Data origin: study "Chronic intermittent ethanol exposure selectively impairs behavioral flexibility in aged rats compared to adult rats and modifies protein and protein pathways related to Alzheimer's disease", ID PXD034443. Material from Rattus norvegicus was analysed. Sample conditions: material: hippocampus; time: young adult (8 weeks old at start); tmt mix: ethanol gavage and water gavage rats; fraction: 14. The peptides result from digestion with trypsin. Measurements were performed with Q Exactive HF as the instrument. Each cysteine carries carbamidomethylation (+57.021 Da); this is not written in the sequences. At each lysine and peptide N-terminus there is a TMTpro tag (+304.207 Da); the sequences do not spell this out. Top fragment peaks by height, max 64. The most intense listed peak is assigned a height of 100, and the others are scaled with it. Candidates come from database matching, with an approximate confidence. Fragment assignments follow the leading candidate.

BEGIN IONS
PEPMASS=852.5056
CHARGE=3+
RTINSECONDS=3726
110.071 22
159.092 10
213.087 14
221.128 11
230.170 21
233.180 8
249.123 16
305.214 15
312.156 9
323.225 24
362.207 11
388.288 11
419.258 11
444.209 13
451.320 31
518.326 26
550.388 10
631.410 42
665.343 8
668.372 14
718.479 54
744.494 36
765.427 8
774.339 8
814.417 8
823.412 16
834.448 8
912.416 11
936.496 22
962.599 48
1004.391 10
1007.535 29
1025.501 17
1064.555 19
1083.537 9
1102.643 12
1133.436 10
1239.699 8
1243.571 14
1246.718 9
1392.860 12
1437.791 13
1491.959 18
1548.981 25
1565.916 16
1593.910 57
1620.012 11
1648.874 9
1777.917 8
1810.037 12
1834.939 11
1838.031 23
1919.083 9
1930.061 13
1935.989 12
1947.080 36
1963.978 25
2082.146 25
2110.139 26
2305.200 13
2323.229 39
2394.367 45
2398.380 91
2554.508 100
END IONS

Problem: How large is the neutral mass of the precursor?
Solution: 2554.495 Da = 3 × (m/z − 1.00728).

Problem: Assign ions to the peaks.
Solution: 451.320: y1, 550.388: y2, 718.479: y4, 962.599: y6, 1491.959: y8, 1548.981: y9, 1620.012: y10, 665.343: b4, 823.412: b6, 936.496: b7, 1007.535: b8, 1064.555: b9, 1593.910: b11, 1838.031: b13, 1565.916: a11, 1810.037: a13, 305.214: cleaved tag

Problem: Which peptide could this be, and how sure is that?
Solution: GSSETGLAGPKPFPAVK
Reliability: high

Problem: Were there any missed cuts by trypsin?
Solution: None.